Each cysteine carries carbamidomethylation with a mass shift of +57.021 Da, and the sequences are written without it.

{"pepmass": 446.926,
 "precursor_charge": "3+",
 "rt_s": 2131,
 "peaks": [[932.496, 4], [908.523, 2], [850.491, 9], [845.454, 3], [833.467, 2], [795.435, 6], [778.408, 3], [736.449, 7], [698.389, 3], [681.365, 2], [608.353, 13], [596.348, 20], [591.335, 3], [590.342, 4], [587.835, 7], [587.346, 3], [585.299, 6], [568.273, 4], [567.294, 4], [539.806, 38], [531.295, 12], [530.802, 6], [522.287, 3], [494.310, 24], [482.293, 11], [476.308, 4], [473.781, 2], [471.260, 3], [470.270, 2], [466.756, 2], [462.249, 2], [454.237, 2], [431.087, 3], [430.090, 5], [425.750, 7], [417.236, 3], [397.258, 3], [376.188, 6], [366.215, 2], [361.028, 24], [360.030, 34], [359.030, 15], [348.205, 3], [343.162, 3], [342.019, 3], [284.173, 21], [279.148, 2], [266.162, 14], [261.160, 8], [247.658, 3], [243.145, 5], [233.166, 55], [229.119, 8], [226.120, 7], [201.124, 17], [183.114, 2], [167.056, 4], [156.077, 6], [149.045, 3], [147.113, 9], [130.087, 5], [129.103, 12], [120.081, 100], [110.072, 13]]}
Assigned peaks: 110.072 (Imm-H) | 120.081 (Imm-F) | 129.103 (y1-H2O) | 130.087 (y1-NH3) | 147.113 (y1) | 201.124 (int(LD-CO)) | 229.119 (int(LD)) | 233.166 (a2) | 243.145 (int(NK)) | 247.658 (y4++) | 261.160 (b2) | 266.162 (y2-H2O) | 284.173 (y2) | 343.162 (int(DLN)) | 348.205 (int(PIH)) | 376.188 (b3) | 397.258 (y3) | 417.236 (y7-NH3++) | 425.750 (y7++) | 462.249 (int(NPIH)) | 470.270 (int(LNKN)) | 471.260 (b4-H2O) | 473.781 (y8-NH3++) | 482.293 (y8++) | 494.310 (y4) | 530.802 (y9-H2O++) | 531.295 (y9-NH3++) | 539.806 (y9++) | 585.299 (b5-H2O) | 587.346 (y10-H2O++) | 587.835 (y10-NH3++) | 596.348 (y10++) | 608.353 (y5) | 736.449 (y6) | 833.467 (y7-NH3) | 845.454 (b7) | 850.491 (y7)
Best candidate: FLDLNKNPIHK (confident, 99%)
Share of listed intensity explained: 75%
Cleavages seen: 10 of 10
Protein's organism: Homo sapiens
Measured neutral mass: 1337.756 Da
Order not fixed by the main ion series: none

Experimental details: The biological source of the sample is Homo sapiens. Protease for the digest: trypsin. The technique used to fragment the peptides was HCD.